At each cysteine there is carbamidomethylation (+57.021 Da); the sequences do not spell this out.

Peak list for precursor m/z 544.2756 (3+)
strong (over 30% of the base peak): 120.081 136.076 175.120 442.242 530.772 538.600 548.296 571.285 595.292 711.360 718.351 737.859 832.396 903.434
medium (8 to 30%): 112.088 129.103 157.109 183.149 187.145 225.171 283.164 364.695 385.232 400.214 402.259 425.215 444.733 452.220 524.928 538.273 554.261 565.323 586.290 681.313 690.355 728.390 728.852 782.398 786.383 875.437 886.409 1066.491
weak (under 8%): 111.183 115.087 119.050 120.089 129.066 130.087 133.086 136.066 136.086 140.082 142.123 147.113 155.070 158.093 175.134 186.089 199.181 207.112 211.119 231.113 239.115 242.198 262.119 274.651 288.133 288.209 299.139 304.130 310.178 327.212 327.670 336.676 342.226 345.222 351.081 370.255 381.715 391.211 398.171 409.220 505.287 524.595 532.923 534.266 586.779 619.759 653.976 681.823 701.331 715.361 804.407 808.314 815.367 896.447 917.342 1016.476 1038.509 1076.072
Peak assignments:
imm. R-NH3	112.09
imm. F	120.08
imm. Y	136.08
y1-H2O	157.11
y1-NH3	158.09
y1	175.12
NA internal	186.09
a2	242.20
FN internal	262.12
y4-NH3²⁺	274.65
y4²⁺	283.16
b3	327.21
y5²⁺	364.70
y3-NH3	385.23
YAR internal	391.21
AYY internal	398.17
y6²⁺	400.21
y3	402.26
b4-NH3	425.22
b4	442.24
b8²⁺	452.22
y8²⁺	530.77
precursor-H2O³⁺	538.27
precursor-NH3³⁺	538.60
y4-NH3	548.30
b5-NH3	554.26
y4	565.32
b5	571.29
y9-H2O²⁺	586.29
y9-NH3²⁺	586.78
y9²⁺	595.29
y11²⁺	681.31
a6	690.36
b6-NH3	701.33
y5-NH3	711.36
b6	718.35
y5	728.39
b12²⁺	728.85
y12²⁺	737.86
y6-NH3	782.40
b7-NH3	815.37
b7	832.40
a8	875.44
b8-NH3	886.41
y7-NH3	896.45
b8	903.43
a9	1038.51
b9	1066.49
Likeliest peptide: RIGDEFNAYYARR - 99%
Modifications: none | Calculated mass: 1629.8012 Da | Bond coverage: 11 of 12 | Protein: Bcl-2-like protein 11 (BCL2L11, O43521) | Protein's organism: Homo sapiens | Measured neutral mass: 1629.805 Da | Order not fixed by the main ion series: A11-R12

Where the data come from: Taxon: Homo sapiens. Proteins were digested with trypsin. Which fragmentation method? HCD.